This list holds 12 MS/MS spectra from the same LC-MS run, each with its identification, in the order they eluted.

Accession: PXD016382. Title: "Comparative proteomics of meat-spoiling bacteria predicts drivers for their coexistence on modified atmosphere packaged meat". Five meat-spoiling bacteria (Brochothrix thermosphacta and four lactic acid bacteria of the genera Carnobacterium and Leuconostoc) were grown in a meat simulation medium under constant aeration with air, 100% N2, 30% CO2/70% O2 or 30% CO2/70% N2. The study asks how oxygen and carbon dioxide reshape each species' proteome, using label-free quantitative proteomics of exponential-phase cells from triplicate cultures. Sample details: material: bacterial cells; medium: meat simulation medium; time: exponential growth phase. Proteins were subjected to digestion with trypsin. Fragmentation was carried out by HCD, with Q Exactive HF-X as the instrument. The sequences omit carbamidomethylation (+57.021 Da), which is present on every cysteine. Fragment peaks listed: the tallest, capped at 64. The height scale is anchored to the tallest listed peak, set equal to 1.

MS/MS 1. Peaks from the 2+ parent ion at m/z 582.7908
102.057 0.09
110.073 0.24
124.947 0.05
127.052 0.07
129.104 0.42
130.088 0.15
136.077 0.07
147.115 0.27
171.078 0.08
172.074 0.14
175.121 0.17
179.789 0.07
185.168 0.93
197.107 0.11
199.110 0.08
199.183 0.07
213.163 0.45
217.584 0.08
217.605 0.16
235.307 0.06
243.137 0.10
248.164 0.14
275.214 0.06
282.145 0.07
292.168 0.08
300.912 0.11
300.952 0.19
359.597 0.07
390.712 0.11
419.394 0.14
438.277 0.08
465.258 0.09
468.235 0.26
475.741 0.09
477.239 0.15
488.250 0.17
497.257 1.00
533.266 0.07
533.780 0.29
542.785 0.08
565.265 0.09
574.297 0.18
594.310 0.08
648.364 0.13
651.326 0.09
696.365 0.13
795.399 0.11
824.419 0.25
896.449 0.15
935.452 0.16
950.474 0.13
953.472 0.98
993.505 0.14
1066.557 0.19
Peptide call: GNPTM[+15.9949]TAEVTK (confidence 99%)
Formula: C47H81N13O19S
Ion assignments:
y1 +K 147.115
y2 +T 248.164
y6 648.364
y7 +M[+15.9949] 795.399
y8 +T 896.449
y9 +P 993.505
y9(2+) 497.257
b2 +GN 172.074
y1-H2O 129.104
y1-NH3 130.088
y9-CH4SO(2+) 465.258
y9-H2O(2+) 488.250
immonium E 102.057

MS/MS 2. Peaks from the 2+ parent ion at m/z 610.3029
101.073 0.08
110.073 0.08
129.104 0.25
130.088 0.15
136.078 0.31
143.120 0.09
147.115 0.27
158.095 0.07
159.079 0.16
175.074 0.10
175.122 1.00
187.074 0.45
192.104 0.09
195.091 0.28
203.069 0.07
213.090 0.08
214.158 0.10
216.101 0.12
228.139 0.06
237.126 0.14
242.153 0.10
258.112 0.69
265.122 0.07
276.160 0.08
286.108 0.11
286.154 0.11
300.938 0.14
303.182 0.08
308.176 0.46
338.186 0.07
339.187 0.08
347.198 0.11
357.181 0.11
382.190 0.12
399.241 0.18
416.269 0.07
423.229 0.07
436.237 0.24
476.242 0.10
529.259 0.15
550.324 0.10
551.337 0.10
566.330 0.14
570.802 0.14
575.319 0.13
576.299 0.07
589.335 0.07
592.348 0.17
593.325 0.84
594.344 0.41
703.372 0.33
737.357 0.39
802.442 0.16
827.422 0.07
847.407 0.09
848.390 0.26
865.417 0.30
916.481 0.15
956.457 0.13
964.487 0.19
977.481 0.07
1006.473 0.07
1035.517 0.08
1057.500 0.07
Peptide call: DSTNVNIEAEK (confidence 90%)
Formula: C49H82N14O22
Ion assignments:
y1 +K 147.115
y2 +E 276.160
y3 +A 347.198
y4 +E 476.242
y6 +NI 703.372
y7 +V 802.442
y8 +N 916.481
b2 +DS 203.069
y1-H2O 129.104
y1-NH3 130.088
b3-H2O 286.108
a2 175.074
Apparently also in the isolation window: DAAVQGQEFEK (2+, m/z 611.30): b2 187.074, b3 258.112, b4 357.181, y3 423.229, y6 737.357, y7 865.417, y8 964.487

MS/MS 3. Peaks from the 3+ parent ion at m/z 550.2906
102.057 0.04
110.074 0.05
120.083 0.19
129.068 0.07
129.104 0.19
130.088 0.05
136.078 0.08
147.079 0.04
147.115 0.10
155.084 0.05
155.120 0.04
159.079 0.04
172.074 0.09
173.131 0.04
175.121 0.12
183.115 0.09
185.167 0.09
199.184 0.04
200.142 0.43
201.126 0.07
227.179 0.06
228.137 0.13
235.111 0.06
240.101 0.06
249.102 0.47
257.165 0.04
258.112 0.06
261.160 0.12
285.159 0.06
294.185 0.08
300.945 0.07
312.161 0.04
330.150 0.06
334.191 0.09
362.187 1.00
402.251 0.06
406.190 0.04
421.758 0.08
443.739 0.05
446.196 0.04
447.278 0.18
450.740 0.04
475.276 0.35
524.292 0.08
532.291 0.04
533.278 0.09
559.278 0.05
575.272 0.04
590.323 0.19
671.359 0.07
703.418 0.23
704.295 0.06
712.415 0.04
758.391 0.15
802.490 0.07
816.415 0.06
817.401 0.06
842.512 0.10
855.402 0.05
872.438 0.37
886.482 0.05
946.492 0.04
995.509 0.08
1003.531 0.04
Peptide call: SKDDINSSVIDTLNK (confidence 90%)
Formula: C68H117N19O28
Ion assignments:
y1 +K 147.115
y2 +N 261.160
y5 +DTL 590.323
b4 446.196
b5 +I 559.278
y1-H2O 129.104
y1-NH3 130.088
Apparently also in the isolation window: NLNSFSYVR (2+, m/z 550.29): y1 175.121, b2 228.137, y4 524.292, y5 671.359, y6 758.391, y7 872.438

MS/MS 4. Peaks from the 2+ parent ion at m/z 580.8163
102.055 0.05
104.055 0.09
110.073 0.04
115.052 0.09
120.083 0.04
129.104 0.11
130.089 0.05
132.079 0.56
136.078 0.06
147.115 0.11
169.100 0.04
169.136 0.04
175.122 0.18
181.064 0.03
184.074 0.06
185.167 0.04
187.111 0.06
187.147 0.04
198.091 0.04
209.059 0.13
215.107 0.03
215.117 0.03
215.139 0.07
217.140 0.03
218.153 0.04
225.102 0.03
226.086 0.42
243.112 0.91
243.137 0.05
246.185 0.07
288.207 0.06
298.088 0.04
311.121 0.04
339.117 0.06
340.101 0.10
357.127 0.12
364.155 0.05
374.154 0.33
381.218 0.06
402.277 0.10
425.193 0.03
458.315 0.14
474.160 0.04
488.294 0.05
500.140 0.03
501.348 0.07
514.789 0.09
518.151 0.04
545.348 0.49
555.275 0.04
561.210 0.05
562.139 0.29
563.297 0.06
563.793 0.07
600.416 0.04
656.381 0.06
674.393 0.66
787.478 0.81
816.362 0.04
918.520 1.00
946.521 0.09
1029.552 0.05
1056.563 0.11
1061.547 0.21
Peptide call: NQMLESGLIR (confidence 99%)
Formula: C48H85N15O16S
Ion assignments:
y1 +R 175.122
y2 +I 288.207
y4 +GL 458.315
y5 +S 545.348
y6 +E 674.393
y7 +L 787.478
y8 +M 918.520
b2 +NQ 243.112
b3 +M 374.154
y6-H2O 656.381
y9-NH3 1029.552
y9-H2O(2+) 514.789
b2-H2O 225.102
b2-NH3 226.086
b3-NH3 357.127
a2 215.117
int LE 243.137
immonium E 102.055
immonium M 104.055

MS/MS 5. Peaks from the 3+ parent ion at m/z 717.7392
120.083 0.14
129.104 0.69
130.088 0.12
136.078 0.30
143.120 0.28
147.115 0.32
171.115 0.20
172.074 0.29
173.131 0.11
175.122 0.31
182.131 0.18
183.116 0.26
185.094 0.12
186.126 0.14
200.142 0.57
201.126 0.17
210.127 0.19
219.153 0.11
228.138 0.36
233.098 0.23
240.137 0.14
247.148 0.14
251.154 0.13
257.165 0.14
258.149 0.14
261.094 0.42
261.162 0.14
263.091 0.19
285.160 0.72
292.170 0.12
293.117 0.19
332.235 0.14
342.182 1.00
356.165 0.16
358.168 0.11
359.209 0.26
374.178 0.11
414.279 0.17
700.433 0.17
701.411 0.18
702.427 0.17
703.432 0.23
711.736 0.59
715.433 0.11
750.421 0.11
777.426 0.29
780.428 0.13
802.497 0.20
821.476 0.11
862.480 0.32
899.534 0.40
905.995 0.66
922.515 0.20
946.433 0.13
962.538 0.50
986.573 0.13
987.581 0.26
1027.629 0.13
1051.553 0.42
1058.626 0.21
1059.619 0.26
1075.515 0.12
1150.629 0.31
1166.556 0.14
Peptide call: QVISGIAEYYKPEDLIGKK (confidence 90%)
Formula: C99H159N23O30
Ion assignments:
y1 +K 147.115
y3 +GK 332.235
y8 899.534
y9 +K 1027.629
y13(2+) 777.426
y15(2+) +GI 862.480
y16(2+) +S 905.995
y17(2+) +I 962.538
b2 +QV 228.138
y1-H2O 129.104
y1-NH3 130.088
b2-H2O 210.127
a2 200.142
p-H2O(3+) 711.736
int ISG-H2O 240.137
int ISG 258.149
int EDL 358.168
immonium Y 136.078
Apparently also in the isolation window: NGLVETATLNFQK (2+, m/z 717.89): b2 172.074, b3 285.160, y6 750.421, y8 922.515, y9 1051.553, y10 1150.629

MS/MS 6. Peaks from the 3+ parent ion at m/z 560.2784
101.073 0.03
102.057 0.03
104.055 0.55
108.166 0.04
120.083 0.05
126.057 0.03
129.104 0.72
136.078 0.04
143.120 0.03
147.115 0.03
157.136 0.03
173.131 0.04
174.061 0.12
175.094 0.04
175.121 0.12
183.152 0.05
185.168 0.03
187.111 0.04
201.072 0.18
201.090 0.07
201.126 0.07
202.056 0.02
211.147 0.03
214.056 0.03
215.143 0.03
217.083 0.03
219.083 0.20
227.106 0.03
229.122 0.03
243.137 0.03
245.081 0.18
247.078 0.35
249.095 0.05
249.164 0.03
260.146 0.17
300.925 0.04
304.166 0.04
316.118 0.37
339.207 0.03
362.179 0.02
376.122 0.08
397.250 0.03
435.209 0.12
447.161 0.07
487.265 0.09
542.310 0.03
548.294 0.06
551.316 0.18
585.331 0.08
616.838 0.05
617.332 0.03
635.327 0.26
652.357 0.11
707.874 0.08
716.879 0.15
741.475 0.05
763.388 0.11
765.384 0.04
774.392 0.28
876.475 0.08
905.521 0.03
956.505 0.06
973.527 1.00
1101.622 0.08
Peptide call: MDEAMKPLQSLMER (confidence 99%)
Formula: C69H119N19O23S3
Ion assignments:
y1 +R 175.121
y2 +E 304.166
y3 +M 435.209
y4 +L 548.294
y5 +S 635.327
y6 +Q 763.388
y7 +L 876.475
y8 +P 973.527
y8(2+) 487.265
y9 +K 1101.622
y9(2+) 551.316
y10(2+) +M 616.838
y11(2+) +A 652.357
y12(2+) +E 716.879
y13(2+) +D 774.392
b2 +MD 247.078
b3 +E 376.122
b4 +A 447.161
y8-NH3 956.505
y9-H2O(2+) 542.310
y12-H2O(2+) 707.874
y13-H2O(2+) 765.384
a2 219.083
int SL-CO 173.131
int PL-CO 183.152
int EA 201.090
int SL 201.126
int PL 211.147
int DE-CO 217.083
int DE 245.081
int MK 260.146
int DEA 316.118
int PLQ 339.207
immonium Q 101.073
immonium E 102.057
immonium M 104.055

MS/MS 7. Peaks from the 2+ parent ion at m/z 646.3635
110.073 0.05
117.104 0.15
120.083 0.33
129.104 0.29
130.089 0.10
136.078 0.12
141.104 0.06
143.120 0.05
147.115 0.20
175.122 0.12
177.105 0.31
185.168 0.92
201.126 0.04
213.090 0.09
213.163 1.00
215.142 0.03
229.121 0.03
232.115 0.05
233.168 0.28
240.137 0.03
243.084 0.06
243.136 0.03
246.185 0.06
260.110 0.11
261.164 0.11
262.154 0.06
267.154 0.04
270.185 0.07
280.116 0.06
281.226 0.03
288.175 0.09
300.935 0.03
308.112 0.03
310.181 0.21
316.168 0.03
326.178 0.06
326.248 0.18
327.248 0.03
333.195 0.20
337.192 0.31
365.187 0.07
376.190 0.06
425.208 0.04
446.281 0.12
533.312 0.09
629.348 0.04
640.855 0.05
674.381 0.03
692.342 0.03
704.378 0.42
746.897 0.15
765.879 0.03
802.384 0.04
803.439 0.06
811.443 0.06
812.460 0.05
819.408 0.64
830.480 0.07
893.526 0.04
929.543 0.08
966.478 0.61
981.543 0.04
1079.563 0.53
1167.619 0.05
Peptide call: LVLFDGNSLASR (confidence 99%)
Formula: C57H94N16O18
Ion assignments:
y1 +R 175.122
y2 +S 262.154
y3 +A 333.195
y4 +L 446.281
y5 +S 533.312
y7 +GN 704.378
y8 +D 819.408
y9 +F 966.478
y10 +L 1079.563
b2 +LV 213.163
b3 +L 326.248
y3-NH3 316.168
y6-H2O 629.348
y8-NH3 802.384
a2 185.168
int SL 201.126
int LF-CO 233.168
int LF 261.164
int LFD 376.190
immonium F 120.083

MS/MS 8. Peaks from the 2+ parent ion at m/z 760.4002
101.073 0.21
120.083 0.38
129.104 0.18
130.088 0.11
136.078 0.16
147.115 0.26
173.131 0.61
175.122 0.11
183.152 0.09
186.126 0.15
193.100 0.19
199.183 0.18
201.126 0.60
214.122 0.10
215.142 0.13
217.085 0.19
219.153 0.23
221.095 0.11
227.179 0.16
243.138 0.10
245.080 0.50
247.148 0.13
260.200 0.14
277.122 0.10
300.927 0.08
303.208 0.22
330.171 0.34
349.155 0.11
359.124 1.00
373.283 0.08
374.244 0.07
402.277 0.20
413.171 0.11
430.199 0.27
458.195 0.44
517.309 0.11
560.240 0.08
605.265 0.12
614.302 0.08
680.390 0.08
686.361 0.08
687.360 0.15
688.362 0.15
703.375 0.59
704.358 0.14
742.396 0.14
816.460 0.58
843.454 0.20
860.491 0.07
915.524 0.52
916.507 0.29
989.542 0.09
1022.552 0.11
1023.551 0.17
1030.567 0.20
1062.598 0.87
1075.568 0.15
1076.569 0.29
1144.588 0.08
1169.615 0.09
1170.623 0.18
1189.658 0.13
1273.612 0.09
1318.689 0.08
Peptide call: DENVFVLGEDVGVK (confidence 99%)
Formula: C67H106N16O24
Ion assignments:
y1 +K 147.115
y3 +GV 303.208
y4 +V 402.277
y5 +D 517.309
y7 +GE 703.375
y8 +L 816.460
y9 +V 915.524
y10 +F 1062.598
b2 +DE 245.080
b3 +N 359.124
b4 +V 458.195
b5 +F 605.265
y1-H2O 129.104
y1-NH3 130.088
a2 217.085
a4 430.199
int NV-CO 186.126
int NV 214.122
int VF-CO 219.153
int VF 247.148
immonium F 120.083

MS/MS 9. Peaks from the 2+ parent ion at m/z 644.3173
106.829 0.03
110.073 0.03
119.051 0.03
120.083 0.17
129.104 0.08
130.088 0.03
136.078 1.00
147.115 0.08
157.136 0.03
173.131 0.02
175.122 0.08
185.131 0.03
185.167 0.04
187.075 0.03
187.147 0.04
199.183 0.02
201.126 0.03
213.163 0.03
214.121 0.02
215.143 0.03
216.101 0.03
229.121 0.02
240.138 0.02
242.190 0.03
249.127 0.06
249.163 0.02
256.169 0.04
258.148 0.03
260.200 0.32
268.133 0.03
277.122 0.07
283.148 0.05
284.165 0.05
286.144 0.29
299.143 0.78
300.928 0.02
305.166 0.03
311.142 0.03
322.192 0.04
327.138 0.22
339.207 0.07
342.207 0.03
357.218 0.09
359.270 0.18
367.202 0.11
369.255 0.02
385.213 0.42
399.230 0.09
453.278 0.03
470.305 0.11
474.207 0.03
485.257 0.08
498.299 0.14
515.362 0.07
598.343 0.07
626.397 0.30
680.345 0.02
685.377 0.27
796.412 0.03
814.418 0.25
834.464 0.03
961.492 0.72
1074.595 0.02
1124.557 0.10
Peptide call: YYFESLYFR (confidence 99%)
Formula: C65H82N12O16
Ion assignments:
y1 +R 175.122
y2 +F 322.192
y3 +Y 485.257
y4 +L 598.343
y5 +S 685.377
y6 +E 814.418
y7 +F 961.492
y8 +Y 1124.557
b2 +YY 327.138
b3 +F 474.207
y2-NH3 305.166
y6-H2O 796.412
a2 299.143
int SL-CO 173.131
int SL 201.126
int FE-CO 249.127
int FE 277.122
int YF-CO 283.148
int YF 311.142
immonium F 120.083
immonium Y 136.078

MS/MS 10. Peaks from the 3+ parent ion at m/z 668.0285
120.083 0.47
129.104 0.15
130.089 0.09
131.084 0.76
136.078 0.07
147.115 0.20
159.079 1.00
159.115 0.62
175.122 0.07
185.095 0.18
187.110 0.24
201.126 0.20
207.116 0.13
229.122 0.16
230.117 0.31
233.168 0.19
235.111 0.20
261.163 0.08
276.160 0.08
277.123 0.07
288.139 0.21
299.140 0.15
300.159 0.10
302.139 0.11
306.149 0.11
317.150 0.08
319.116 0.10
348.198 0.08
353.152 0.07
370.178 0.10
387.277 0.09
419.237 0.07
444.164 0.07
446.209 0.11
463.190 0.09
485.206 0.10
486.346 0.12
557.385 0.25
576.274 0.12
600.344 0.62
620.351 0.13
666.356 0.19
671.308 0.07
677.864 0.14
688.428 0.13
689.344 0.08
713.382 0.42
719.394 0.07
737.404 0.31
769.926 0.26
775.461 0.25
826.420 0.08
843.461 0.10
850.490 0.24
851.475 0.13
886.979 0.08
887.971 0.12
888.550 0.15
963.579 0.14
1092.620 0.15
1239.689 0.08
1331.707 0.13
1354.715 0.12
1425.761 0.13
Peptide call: SAASFIADFEILHPQVEK (confidence 90%)
Formula: C92H140N22O28
Ion assignments:
y1 +K 147.115
y2 +E 276.160
y5 +PQV 600.344
y6 +H 737.404
y7 +L 850.490
y8 +I 963.579
y9 +E 1092.620
y10 +F 1239.689
y10(2+) 620.351
y11 +D 1354.715
y11(2+) 677.864
y12 +A 1425.761
y12(2+) 713.382
y13(2+) +I 769.926
y14(2+) +F 843.461
y15(2+) +S 886.979
b2 +SA 159.079
b3 +A 230.117
b4 +S 317.150
y1-H2O 129.104
y1-NH3 130.089
y6-H2O 719.394
b4-H2O 299.140
b5-H2O 446.209
a2 131.084
int VE-CO 201.126
int SF-CO 207.116
int VE 229.122
int FI-CO 233.168
int SF 235.111
int FI 261.163
int FE 277.123
int ASF-H2O 288.139
int IAD 300.159
int ASF 306.149
int SFI 348.198
int ASFI 419.237
int ADFE 463.190
immonium F 120.083

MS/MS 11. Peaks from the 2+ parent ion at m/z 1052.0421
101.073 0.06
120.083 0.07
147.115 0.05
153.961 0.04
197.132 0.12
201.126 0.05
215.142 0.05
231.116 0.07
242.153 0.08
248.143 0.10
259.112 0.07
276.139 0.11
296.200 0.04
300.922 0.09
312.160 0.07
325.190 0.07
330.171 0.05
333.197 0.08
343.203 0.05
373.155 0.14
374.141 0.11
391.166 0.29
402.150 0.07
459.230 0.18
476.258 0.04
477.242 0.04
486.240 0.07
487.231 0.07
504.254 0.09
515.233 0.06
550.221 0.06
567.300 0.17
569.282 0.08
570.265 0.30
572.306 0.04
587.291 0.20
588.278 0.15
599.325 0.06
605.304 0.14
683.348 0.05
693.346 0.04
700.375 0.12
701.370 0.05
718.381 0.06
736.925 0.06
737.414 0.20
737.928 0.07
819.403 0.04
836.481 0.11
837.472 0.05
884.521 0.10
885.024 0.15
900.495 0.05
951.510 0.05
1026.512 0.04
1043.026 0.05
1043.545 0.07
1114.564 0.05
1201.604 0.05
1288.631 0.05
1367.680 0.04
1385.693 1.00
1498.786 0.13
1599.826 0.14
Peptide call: QFDITLPSSYDVGISFWK (confidence 99%)
Formula: C100H143N21O29
Ion assignments:
y1 +K 147.115
y2 +W 333.197
y4 +SF 567.300
y6 +GI 737.414
y7 +V 836.481
y8 +D 951.510
y9 +Y 1114.564
y10 +S 1201.604
y11 +S 1288.631
y12 +P 1385.693
y12(2+) 693.346
y13 +L 1498.786
y14 +T 1599.826
b2 +QF 276.139
b3 +D 391.166
b4 +I 504.254
b5 +T 605.304
b6 +L 718.381
y12-H2O 1367.680
b2-NH3 259.112
b3-H2O 373.155
b3-NH3 374.141
b4-H2O 486.240
b4-NH3 487.231
b5-H2O 587.291
b5-NH3 588.278
b6-H2O 700.375
b6-NH3 701.370
a1 101.073
a2 248.143
a4 476.258
p-H2O(2+) 1043.026
p-NH3(2+) 1043.545
int IT-H2O 197.132
int IS 201.126
int IT 215.142
int DIT-H2O 312.160
int DIT 330.171
int FDIT 477.242
int PSSYD 550.221
immonium F 120.083

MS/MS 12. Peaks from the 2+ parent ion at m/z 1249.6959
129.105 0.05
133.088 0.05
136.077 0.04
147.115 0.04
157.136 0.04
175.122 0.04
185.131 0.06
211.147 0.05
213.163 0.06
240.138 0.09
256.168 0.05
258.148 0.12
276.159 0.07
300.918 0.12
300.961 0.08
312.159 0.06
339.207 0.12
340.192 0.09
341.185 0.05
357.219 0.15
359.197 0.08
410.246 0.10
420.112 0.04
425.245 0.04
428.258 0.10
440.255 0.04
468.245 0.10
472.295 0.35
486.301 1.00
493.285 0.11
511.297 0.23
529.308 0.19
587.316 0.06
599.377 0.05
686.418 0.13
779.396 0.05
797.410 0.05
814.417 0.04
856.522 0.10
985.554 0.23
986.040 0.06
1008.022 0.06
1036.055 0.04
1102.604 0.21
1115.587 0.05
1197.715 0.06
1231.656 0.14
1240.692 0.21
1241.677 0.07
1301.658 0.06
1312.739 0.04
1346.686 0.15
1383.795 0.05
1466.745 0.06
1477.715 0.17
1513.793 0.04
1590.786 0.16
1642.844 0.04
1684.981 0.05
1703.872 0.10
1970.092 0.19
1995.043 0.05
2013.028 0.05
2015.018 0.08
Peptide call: EKVATPGMTSIADLVEGLSIPIEK (confidence 99%)
Formula: C110H188N26O37S
Ion assignments:
y1 +K 147.115
y2 +E 276.159
y4 +PI 486.301
y5 +I 599.377
y6 +S 686.418
y8 +GL 856.522
y9 +E 985.554
y11 +LV 1197.715
y12 +D 1312.739
y13 +A 1383.795
y16 +TSI 1684.981
y19 +PGM 1970.092
y20(2+) +T 1036.055
b2 +EK 258.148
b3 +V 357.219
b4 +A 428.258
b5 +T 529.308
b8 +PGM 814.417
b11 +TSI 1115.587
b13 +AD 1301.658
b15 +LV 1513.793
b16 +E 1642.844
b20 2013.028
y1-H2O 129.105
b2-H2O 240.138
b3-H2O 339.207
b3-NH3 340.192
b4-H2O 410.246
b5-H2O 511.297
b20-H2O 1995.043
p-H2O(2+) 1240.692
int IP 211.147
int LV 213.163
Apparently also in the isolation window: AIATEPDVILMDEPFSALDPISR (2+, m/z 1250.65): y1 175.122, b2 185.131, b3 256.168, y4 472.295, y5 587.316, b8 797.410, y10 1102.604, y13 1477.715, y15 1703.872